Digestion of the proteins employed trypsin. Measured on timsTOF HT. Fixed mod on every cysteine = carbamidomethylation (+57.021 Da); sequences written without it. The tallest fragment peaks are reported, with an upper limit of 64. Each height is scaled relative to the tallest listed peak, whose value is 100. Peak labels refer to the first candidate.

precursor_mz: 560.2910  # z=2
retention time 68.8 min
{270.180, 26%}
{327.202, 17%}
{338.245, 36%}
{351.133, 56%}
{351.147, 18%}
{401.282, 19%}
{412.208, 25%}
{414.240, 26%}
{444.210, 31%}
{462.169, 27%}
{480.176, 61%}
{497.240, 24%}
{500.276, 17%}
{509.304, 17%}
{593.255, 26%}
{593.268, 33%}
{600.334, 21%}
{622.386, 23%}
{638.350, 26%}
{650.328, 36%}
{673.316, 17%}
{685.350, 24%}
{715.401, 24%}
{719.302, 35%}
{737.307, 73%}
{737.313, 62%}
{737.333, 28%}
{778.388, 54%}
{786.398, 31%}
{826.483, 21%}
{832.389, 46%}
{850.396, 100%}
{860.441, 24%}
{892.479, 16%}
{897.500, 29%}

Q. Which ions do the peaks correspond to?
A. 850.396: y9, 737.313: y8, 480.176: y5, 351.133: y4, 832.389: y9-18, 719.302: y8-18, 786.398: y9-64, 897.500: b10, 462.169: y5-18, 270.180: b3, 593.255: y6, 622.386: b7-18, 509.304: b6-18, 673.316: y8-64

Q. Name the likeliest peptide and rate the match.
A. GLVIGSLEGAGM[Oxidation] [almost certain]

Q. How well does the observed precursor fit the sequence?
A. The expected m/z is 560.2894, making the error +2.9 ppm.

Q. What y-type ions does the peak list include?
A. y4, y5, y6, y8 and y9.

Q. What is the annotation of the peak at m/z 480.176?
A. m/z 480.176 is assigned as y5, that is, the last 5 residues (EGAGM), charge 1+.